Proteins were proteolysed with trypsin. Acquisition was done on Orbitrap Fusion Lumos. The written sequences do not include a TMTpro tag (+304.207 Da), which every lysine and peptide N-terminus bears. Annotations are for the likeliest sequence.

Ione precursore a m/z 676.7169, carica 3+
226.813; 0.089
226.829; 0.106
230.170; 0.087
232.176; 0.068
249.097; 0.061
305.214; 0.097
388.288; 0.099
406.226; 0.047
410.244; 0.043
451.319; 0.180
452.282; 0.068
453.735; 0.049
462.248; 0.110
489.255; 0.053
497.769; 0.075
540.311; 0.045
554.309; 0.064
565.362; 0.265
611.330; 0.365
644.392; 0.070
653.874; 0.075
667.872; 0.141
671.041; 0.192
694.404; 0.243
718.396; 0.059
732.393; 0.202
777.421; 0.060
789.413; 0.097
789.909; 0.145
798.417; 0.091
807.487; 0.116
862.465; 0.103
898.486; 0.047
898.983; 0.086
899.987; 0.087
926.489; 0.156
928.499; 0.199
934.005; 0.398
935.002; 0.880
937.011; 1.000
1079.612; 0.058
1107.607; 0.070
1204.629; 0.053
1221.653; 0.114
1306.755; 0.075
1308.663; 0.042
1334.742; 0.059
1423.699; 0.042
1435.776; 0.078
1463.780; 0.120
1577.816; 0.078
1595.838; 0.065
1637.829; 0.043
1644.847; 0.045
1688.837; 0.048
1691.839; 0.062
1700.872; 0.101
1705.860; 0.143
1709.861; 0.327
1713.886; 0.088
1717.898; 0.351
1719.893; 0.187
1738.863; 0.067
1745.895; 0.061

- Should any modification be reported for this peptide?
  No reportable modification.

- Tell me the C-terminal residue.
  Lysine (K).

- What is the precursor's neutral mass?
  2027.129 Da. Working: subtract the proton mass 1.00728 from the m/z, then multiply by 3.

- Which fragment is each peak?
  451.32 y1 | 565.36 y2 | 694.40 y3 | 807.49 y4 | 452.28 b1 | 462.25 b5++ | 497.77 b6++ | 1107.61 b7 | 554.31 b7++ | 1221.65 b8 | 611.33 b8++ | 1334.74 b9 | 667.87 b9++ | 1463.78 b10 | 732.39 b10++ | 1577.82 b11 | 789.41 b11++ | 777.42 b4-NH3 | 453.74 b5-NH3++ | 489.26 b6-NH3++ | 1204.63 b8-NH3 | 1079.61 a7 | 1435.78 a10 | 671.04 prec-NH3+++ | 305.21 whole tag | 789.91 b11++ isotope

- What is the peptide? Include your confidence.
  FGREEALNLENK
Match confidence: 99%

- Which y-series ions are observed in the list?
  y1, y2, y3 and y4.

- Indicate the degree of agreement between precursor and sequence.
  Theoretical m/z 676.7172; mass error -0.4 ppm.